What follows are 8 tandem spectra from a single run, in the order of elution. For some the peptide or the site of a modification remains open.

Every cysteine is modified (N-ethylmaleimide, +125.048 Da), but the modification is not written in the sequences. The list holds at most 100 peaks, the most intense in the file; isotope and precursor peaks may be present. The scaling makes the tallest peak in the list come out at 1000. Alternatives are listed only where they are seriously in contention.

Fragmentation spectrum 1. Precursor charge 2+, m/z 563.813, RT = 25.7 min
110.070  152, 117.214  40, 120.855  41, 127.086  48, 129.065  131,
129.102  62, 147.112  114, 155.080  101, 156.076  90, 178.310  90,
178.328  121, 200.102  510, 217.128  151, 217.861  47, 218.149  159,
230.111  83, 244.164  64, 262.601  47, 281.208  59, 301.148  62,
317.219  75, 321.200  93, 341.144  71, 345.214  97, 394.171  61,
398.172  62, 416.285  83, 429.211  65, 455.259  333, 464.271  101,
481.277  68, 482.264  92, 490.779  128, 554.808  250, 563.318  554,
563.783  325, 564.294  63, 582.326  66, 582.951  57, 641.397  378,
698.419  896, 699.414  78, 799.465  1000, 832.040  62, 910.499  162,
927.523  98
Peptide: GAAQTGPGAVVAK
Probability correct: 99%
Protein: Armadillo-type fold (FGENESH: predicted gene_6.8, A0A0K3CFC4); Taxon: Rhodotorula toruloides; Residues whose order the peaks leave open: G1-A2, P7-A9
Annotated peaks: 147.112 is y1, 218.149 is y2, 317.219 is y3, 416.285 is y4, 641.397 is y7, 321.200 is y7²⁺, 698.419 is y8, 799.465 is y9, 927.523 is y10, 464.271 is y10²⁺, 129.065 is b2, 200.102 is b3, 429.211 is b5, 129.102 is y1-H2O, 910.499 is y10-NH3, 455.259 is y10-H2O²⁺, 490.779 is y11-H2O²⁺, 554.808 is parent-H2O²⁺, 127.086 is int(GP-CO), 155.080 is int(GP), 230.111 is int(QT), 301.148 is int(AQT)

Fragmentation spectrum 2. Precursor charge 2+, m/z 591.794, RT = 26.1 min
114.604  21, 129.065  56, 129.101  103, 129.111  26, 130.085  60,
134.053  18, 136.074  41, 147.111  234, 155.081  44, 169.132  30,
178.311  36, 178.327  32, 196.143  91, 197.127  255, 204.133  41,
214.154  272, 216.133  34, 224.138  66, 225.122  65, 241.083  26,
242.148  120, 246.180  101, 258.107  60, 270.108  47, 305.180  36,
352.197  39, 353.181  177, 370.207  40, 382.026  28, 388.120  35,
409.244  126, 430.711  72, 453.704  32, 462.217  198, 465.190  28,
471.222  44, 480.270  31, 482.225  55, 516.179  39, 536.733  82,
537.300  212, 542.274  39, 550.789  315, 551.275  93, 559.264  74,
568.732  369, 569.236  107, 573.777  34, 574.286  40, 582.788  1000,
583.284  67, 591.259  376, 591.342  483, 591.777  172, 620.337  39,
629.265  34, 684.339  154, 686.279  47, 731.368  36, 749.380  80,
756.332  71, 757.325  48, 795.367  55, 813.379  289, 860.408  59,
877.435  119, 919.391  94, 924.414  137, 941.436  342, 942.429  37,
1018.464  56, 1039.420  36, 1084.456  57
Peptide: QIQEM(ox)GAYVK
Probability correct: 99%
Residues whose order the peaks leave open: Q1-I2, G6-A7
Annotated peaks: 147.111 is y1, 246.180 is y2, 409.244 is y3, 537.300 is y5, 684.339 is y6, 813.379 is y7, 941.436 is y8, 471.222 is y8²⁺, 242.148 is b2, 370.207 is b3, 129.101 is y1-H2O, 130.085 is y1-NH3, 620.337 is y6-CH4SO, 749.380 is y7-CH4SO, 795.367 is y7-H2O, 877.435 is y8-CH4SO, 924.414 is y8-NH3, 462.217 is y8-H2O²⁺, 224.138 is b2-H2O, 225.122 is b2-NH3, 352.197 is b3-H2O, 353.181 is b3-NH3, 482.225 is b4-NH3, 629.265 is b5-NH3, 686.279 is b6-NH3, 756.332 is b7-H2O, 919.391 is b8-H2O, 1018.464 is b9-H2O, 214.154 is a2, 582.788 is parent-H2O²⁺, 129.065 is int(GA), 258.107 is int(QE), 136.074 is imm. Y, 583.284 is parent-H2O²⁺+i

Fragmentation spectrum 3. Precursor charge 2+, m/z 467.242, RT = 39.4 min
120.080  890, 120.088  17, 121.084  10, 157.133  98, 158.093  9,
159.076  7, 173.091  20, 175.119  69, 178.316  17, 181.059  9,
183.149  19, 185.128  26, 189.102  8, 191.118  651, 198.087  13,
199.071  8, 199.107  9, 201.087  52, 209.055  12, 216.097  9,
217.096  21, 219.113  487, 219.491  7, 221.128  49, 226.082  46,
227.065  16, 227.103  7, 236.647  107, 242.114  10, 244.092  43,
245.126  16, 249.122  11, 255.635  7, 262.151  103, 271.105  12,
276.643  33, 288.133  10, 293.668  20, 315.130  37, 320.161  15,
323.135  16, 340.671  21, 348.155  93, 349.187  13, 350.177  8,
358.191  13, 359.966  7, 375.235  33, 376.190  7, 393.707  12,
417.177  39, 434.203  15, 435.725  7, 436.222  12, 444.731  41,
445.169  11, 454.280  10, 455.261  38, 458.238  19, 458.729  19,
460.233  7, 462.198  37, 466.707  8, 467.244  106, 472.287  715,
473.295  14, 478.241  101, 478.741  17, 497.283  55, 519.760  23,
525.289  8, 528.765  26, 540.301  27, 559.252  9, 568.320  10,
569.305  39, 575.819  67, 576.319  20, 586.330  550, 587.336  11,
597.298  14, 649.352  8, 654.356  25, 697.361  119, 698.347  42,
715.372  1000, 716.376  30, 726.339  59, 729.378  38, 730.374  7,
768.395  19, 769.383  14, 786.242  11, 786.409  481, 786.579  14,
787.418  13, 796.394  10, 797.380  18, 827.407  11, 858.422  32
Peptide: FAENPLSR
Probability correct: 99%
Residues whose order the peaks leave open: none
Annotated peaks: 175.119 is y1, 262.151 is y2, 375.235 is y3, 472.287 is y4, 236.647 is y4²⁺, 586.330 is y5, 293.668 is y5²⁺, 715.372 is y6, 358.191 is y6²⁺, 786.409 is y7, 393.707 is y7²⁺, 219.113 is b2, 348.155 is b3, 462.198 is b4, 559.252 is b5, 158.093 is y1-NH3, 245.126 is y2-NH3, 454.280 is y4-H2O, 455.261 is y4-NH3, 568.320 is y5-H2O, 569.305 is y5-NH3, 697.361 is y6-H2O, 698.347 is y6-NH3, 349.187 is y6-H2O²⁺, 768.395 is y7-H2O, 769.383 is y7-NH3, 445.169 is b4-NH3, 191.118 is a2, 320.161 is a3, 434.203 is a4, 458.238 is parent-H2O²⁺, 458.729 is parent-NH3²⁺, 467.244 is parent²⁺, 173.091 is int(AE-CO), 201.087 is int(AE), 216.097 is int(EN-CO), 226.082 is int(EN-H2O), 244.092 is int(EN), 315.130 is int(AEN), 120.080 is imm. F, 121.084 is imm. F+i, 473.295 is y4+i, 587.336 is y5+i, 716.376 is y6+i, 787.418 is y7+i

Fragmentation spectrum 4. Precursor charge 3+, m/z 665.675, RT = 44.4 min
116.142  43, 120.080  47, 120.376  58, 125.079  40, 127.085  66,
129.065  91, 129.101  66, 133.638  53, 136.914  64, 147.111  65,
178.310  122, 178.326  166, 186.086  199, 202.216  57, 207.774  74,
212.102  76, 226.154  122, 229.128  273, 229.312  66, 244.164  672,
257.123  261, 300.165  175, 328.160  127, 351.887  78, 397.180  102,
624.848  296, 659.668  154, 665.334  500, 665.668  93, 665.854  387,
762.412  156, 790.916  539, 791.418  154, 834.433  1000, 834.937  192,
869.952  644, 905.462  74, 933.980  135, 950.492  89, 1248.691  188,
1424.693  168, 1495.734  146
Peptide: GAGAASGSSTPSGHSVEVLVPK
Probability correct: 90%
Residues whose order the peaks leave open: G1-A2, S8-T10, P11-V20
Annotated peaks: 147.111 is y1, 244.164 is y2, 1248.691 is y12, 624.848 is y12²⁺, 762.412 is y15²⁺, 790.916 is y16²⁺, 834.433 is y17²⁺, 869.952 is y18²⁺, 905.462 is y19²⁺, 933.980 is y20²⁺, 129.065 is b2, 186.086 is b3, 257.123 is b4, 328.160 is b5, 129.101 is y1-H2O, 226.154 is y2-H2O, 397.180 is b6-H2O, 229.128 is a4, 300.165 is a5, 659.668 is parent-H2O³⁺, 665.668 is parent³⁺, 791.418 is y16²⁺+i, 834.937 is y17²⁺+i

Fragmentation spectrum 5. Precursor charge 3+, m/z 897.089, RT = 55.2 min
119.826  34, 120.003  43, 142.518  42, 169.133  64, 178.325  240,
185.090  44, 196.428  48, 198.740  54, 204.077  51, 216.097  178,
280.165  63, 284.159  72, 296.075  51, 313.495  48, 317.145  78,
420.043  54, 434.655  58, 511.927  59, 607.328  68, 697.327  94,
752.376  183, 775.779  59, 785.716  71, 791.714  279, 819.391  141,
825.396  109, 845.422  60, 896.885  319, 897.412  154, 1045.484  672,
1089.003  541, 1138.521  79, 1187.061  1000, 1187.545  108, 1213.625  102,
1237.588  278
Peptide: SQTPVSPSTDADQPGNFGSVEAWRR
Probability correct: 90%
Residues whose order the peaks leave open: S1-Q2, P4-V5, P7-D12, Q13-R25
Annotated peaks: 752.376 is y13²⁺, 1045.484 is y19²⁺, 1089.003 is y20²⁺, 1187.061 is y22²⁺, 791.714 is y22³⁺, 1237.588 is y23²⁺, 825.396 is y23³⁺, 216.097 is b2, 317.145 is b3, 185.090 is int(SP), 284.159 is int(PVS)

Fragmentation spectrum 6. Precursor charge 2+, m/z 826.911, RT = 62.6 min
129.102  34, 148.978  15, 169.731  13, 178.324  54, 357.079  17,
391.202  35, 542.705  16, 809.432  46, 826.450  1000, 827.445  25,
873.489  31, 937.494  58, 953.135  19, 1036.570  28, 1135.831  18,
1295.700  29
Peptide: TSEDLAVGAVAFTPM(ox)K
Probability correct: 60%
Annotated peaks: 391.202 is y3, 809.432 is y7, 937.494 is y9, 129.102 is y1-H2O, 873.489 is y9-CH4SO

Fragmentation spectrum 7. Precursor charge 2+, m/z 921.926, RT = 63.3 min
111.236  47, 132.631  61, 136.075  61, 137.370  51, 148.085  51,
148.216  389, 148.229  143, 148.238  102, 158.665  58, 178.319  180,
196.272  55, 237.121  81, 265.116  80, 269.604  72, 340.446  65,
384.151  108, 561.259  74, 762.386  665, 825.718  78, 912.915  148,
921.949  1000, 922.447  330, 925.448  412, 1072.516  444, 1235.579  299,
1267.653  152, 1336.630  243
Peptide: YTGGQTYFYPSFNAAR
Probability correct: 90%
Residues whose order the peaks leave open: Y1-T2, G3-Q5, P10-R16
Annotated peaks: 762.386 is y7, 925.448 is y8, 1072.516 is y9, 1235.579 is y10, 1336.630 is y11, 265.116 is b2, 237.121 is a2, 912.915 is parent-H2O²⁺, 136.075 is imm. Y

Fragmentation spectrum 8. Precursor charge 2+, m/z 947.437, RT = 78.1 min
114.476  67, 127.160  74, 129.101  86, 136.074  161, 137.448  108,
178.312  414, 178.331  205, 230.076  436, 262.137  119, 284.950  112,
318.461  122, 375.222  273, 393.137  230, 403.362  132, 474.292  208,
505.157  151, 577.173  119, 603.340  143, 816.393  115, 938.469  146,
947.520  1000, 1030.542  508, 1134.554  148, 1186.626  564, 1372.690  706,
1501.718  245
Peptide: DNYEGEGVDQLAEVIDK
Probability correct: 99%
Protein: thymidylate synthase (FGENESH: predicted gene_14.81, A0A0K3CQB4); Taxon: Rhodotorula toruloides; Residues whose order the peaks leave open: D1-N2, G5-E6, G7-V8, D9-A12, D16-K17
Annotated peaks: 262.137 is y2, 375.222 is y3, 474.292 is y4, 603.340 is y5, 1030.542 is y9, 1186.626 is y11, 1372.690 is y13, 1501.718 is y14, 230.076 is b2, 393.137 is b3, 129.101 is y1-H2O, 505.157 is b4-NH3, 136.074 is imm. Y

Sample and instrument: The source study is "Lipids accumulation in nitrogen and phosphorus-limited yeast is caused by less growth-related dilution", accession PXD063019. Species listed for the study: Yarrowia lipolytica and Rhodotorula toruloides. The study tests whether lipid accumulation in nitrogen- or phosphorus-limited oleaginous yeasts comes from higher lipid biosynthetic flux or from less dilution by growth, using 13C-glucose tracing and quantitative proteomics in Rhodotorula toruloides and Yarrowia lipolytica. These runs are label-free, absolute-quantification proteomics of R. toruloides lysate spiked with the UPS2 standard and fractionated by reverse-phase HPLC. Experimental condition: strain: IFO0880; material: cells; method: label-free data-dependent acquisition, Orbitrap Fusion Lumos. Digestion of the proteins employed trypsin. The method of fragmentation was HCD.